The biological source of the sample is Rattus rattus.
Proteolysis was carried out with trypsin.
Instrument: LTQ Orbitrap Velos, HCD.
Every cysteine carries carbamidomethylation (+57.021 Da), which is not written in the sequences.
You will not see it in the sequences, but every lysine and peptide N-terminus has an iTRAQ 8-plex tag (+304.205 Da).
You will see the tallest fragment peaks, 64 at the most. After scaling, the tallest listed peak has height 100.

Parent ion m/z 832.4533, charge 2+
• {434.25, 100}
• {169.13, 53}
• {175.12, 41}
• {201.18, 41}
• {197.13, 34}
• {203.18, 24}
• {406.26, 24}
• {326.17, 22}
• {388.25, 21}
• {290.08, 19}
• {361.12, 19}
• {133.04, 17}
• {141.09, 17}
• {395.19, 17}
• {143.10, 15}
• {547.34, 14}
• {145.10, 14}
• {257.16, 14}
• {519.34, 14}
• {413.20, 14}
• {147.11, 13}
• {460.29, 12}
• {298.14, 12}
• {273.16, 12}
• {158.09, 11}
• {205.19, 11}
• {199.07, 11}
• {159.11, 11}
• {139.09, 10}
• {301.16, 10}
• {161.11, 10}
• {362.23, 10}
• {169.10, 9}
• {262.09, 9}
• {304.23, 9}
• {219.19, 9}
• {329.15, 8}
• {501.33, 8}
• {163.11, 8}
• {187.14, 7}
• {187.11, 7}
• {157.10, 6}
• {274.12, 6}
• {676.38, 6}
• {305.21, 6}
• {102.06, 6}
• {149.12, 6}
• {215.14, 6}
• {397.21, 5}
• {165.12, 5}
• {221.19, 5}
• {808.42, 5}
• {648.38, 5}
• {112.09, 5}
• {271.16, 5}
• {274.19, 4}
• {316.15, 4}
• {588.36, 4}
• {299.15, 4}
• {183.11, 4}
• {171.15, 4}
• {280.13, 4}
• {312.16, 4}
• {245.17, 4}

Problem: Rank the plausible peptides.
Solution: TLCEAPVESVVR
Estimated confidence: 99%

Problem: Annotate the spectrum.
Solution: 175.12 -> y1, 406.26 -> b1, 133.04 -> immonium C(cam), 257.16 -> y2-NH3, 519.34 -> b2, 460.29 -> y4, 158.09 -> y1-NH3, 501.33 -> b2-H2O, 305.21 -> intact tag, 102.06 -> immonium E, 808.42 -> b4, 112.09 -> immonium R-NH3, 274.19 -> y2

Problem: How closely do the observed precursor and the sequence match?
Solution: The error is +0.2 ppm, given a calculated m/z of 832.4532.

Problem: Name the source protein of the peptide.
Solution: Aspartate--tRNA ligase, mitochondrial (Dars2, Q3KRD0, Rattus norvegicus), residues 105 to 116.